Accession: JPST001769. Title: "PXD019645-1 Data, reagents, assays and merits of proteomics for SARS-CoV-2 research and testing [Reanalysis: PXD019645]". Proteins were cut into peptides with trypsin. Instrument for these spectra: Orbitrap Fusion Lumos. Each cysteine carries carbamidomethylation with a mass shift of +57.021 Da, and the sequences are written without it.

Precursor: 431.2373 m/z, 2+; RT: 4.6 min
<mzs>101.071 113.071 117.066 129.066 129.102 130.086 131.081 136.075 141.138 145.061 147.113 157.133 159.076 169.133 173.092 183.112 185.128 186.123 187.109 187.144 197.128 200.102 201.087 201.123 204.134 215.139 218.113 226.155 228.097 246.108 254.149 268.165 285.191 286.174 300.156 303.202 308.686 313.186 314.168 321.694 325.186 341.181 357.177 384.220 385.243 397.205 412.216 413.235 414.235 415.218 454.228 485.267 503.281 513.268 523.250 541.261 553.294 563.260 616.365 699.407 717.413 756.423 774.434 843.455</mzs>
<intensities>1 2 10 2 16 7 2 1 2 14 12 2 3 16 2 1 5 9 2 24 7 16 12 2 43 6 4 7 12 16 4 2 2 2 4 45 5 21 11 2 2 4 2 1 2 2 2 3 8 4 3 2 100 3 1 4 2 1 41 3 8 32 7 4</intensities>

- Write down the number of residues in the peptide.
  The peptide is 9 residues long.

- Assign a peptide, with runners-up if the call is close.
  SGTIAEVGK [99%]

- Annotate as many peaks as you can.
  y1 = 147.113, y2 = 204.134, y3 = 303.202, y5 = 503.281, y6 = 616.365, y6++ = 308.686, y7 = 717.413, y8 = 774.434, b2 = 145.061, b3 = 246.108, y1-H2O = 129.102, y1-NH3 = 130.086, y2-H2O = 186.123, y2-NH3 = 187.109, y3-H2O = 285.191, y3-NH3 = 286.174, y4-H2O = 414.235, y4-NH3 = 415.218, y5-H2O = 485.267, y7-H2O = 699.407, y8-H2O = 756.423, b3-H2O = 228.097, b4-H2O = 341.181, b5-H2O = 412.216, b6-H2O = 541.261, a2 = 117.066, a3 = 218.113, int. GT-CO = 131.081, int. IA-CO = 157.133, int. GT = 159.076, int. AE-CO = 173.092, int. IA = 185.128, int. TI-CO = 187.144, int. TI-H2O = 197.128, int. AE = 201.087, int. TI = 215.139, int. AEV = 300.156, int. IAE = 314.168, int. AEVG = 357.177, int. IAEV = 413.235